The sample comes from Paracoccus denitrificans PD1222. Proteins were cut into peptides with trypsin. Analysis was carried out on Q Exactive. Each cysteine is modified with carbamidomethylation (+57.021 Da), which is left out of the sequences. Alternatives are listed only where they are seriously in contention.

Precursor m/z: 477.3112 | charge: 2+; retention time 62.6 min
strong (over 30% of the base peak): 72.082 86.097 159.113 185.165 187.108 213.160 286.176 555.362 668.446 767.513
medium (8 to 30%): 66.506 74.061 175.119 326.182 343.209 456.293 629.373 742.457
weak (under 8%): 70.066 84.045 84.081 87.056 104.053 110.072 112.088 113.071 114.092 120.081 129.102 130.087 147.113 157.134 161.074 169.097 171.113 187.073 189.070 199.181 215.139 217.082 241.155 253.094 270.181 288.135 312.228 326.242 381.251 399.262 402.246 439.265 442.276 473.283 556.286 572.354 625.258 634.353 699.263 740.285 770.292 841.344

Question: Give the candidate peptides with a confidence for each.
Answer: SVVIVIPAR
Certainty: confident, 99%

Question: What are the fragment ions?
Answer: 70.066 P immonium; 72.082 V immonium; 86.097 L/I immonium; 112.088 R-NH3 immonium; 159.113 a2; 169.097 b2-H2O; 175.119 y1; 185.165 int(VI-CO); 187.108 b2; 213.160 int(VI); 286.176 b3; 312.228 int(VVI); 326.182 y3-NH3; 326.242 int(IVI); 343.209 y3; 381.251 b4-H2O; 399.262 b4; 439.265 y4-NH3; 456.293 y4; 555.362 y5; 668.446 y6; 767.513 y7

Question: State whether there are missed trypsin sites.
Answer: None.

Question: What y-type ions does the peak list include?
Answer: y1, y3, y4, y5, y6 and y7.

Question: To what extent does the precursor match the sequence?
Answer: Theoretical m/z = 477.3108, thus error = +0.9 ppm.